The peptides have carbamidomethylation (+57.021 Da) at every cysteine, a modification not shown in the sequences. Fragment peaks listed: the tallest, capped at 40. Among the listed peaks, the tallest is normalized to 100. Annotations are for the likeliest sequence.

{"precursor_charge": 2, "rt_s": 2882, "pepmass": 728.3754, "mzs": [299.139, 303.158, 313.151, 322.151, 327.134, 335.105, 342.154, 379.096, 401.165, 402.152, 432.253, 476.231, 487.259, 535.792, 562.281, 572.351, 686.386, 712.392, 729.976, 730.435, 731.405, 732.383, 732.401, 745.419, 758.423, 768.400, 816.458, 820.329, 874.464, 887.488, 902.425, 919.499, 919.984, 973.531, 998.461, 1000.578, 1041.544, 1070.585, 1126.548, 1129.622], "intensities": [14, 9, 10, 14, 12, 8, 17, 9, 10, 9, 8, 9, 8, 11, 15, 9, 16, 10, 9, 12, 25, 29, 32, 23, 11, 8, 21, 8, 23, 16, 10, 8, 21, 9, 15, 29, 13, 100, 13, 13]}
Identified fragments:
432.253 → y4
745.419 → y7 +DVV
816.458 → y8 +A
887.488 → y9 +A
1000.578 → y10 +L
1129.622 → y11 +E
327.134 → b2 +YY
299.139 → a2
ID: YYELAADVVSVAR
Match confidence: 0.99
PTMs: none
Formula: C66H102N16O21
Error: -2.9 ppm
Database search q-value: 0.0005
Order not fixed by the main ion series: D7-V9, S10-R13

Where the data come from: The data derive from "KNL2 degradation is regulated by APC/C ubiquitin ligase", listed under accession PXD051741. Sample origin: Arabidopsis thaliana. Cleavage enzyme: trypsin. The instrument in this experiment was maXis.